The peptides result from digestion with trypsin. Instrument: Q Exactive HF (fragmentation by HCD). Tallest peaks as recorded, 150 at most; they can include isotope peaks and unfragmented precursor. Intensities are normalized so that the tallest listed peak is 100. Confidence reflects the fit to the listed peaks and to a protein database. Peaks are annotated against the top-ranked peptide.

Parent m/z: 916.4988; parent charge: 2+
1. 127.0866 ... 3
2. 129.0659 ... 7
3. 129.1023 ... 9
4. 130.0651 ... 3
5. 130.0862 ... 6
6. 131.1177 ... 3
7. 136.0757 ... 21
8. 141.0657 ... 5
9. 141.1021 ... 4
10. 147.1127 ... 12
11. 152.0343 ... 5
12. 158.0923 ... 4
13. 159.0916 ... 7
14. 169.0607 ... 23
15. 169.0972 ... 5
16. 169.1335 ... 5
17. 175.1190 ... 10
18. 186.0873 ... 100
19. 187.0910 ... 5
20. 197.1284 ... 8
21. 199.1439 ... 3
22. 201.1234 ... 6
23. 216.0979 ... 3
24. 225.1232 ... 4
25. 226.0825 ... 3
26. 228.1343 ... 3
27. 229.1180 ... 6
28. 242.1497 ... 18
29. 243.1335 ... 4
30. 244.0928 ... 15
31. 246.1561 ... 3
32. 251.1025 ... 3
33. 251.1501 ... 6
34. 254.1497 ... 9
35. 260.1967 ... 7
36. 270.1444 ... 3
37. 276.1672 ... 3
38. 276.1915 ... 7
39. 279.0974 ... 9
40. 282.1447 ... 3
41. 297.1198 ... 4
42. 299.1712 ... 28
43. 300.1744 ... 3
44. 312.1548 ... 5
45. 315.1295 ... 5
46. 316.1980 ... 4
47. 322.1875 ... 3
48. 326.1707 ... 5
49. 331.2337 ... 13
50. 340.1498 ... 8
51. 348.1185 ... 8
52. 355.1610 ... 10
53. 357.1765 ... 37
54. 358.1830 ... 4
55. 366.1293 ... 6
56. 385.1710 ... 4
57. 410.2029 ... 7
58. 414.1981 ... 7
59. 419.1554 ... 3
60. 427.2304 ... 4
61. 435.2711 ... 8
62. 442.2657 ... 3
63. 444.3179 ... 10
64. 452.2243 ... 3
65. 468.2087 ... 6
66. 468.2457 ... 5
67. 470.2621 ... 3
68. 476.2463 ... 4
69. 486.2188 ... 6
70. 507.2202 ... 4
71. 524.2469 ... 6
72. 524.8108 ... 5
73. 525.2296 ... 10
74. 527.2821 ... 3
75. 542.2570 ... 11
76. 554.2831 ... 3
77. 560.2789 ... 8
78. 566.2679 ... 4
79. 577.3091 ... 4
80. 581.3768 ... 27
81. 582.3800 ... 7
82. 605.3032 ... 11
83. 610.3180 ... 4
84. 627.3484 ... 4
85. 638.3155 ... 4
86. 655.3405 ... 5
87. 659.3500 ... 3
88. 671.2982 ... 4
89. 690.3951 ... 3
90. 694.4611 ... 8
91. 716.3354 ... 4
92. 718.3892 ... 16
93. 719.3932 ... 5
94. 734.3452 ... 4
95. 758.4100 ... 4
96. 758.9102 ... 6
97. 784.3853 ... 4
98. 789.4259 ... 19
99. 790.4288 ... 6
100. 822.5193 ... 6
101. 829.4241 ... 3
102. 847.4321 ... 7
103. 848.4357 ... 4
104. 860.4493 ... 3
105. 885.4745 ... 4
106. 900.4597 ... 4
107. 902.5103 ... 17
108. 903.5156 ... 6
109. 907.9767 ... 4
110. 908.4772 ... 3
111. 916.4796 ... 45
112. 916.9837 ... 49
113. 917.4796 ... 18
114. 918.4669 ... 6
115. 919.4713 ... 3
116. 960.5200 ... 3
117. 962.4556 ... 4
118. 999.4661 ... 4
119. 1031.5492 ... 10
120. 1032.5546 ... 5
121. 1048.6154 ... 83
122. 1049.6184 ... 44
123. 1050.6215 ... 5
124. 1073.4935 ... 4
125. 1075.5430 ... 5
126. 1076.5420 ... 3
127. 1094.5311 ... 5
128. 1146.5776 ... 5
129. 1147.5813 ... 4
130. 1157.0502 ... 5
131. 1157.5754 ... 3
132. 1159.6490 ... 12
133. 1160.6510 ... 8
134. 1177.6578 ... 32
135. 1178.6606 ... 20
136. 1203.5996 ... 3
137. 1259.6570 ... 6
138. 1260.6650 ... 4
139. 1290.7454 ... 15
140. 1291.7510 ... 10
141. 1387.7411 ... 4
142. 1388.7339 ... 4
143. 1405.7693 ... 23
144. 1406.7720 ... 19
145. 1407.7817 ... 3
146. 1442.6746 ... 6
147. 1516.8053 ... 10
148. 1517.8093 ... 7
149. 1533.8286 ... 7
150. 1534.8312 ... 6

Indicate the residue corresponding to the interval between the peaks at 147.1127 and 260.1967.
That is a gap of 113.0840, so it matches leucine or isoleucine (L/I) (residue mass 113.0841).

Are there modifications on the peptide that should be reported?
No, nothing to report.

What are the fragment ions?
{"147.11": "y1", "260.20": "y2", "331.23": "y3", "444.32": "y4", "581.38": "y5", "694.46": "y6", "822.52": "y7", "1048.62": "y9", "524.81": "y9²⁺", "1177.66": "y10", "1290.75": "y11", "1405.77": "y12", "1533.83": "y13", "186.09": "b2", "299.17": "b3", "427.23": "b4", "542.26": "b5", "655.34": "b6", "784.39": "b7", "129.10": "y1-H2O", "130.09": "y1-NH3", "1159.65": "y10-H2O", "1388.73": "y12-NH3", "1516.81": "y13-NH3", "758.41": "y13-H2O²⁺", "758.91": "y13-NH3²⁺", "169.06": "b2-NH3", "282.14": "b3-NH3", "410.20": "b4-NH3", "524.25": "b5-H2O", "525.23": "b5-NH3", "638.32": "b6-NH3", "158.09": "a2", "627.35": "a6", "201.12": "internal DI-CO", "216.10": "internal QD-CO", "225.12": "internal IE-H2O", "229.12": "internal DI", "242.15": "internal QI", "243.13": "internal IE", "244.09": "internal QD", "251.15": "internal IH", "322.19": "internal HLA", "355.16": "internal PEQ", "357.18": "internal IQD", "435.27": "internal IHLA", "468.25": "internal PEQI", "470.26": "internal IQDI", "486.22": "internal QDIE", "605.30": "internal PEQIH", "718.39": "internal PEQIHL", "187.09": "b2 iso1", "300.17": "b3 iso1", "358.18": "internal IQD iso1", "582.38": "y5 iso1", "719.39": "internal PEQIHL iso1", "1049.62": "y9 iso1", "1050.62": "y9 iso2", "1160.65": "y10-H2O iso1", "1178.66": "y10 iso1", "1291.75": "y11 iso1", "1406.77": "y12 iso1", "1407.78": "y12 iso2", "1517.81": "y13-NH3 iso1", "1534.83": "y13 iso1"}

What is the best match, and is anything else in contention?
GQIQDIEPEQIHLAIK [99%]

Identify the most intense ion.
m/z 186.0873, ion b2, the first 2 residues (GQ), charge 1+.

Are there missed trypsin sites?
No missed sites.

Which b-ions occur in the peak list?
b2, b3, b4, b5, b6 and b7.

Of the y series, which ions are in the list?
y1, y2, y3, y4, y5, y6, y7, y9, y10, y11, y12 and y13.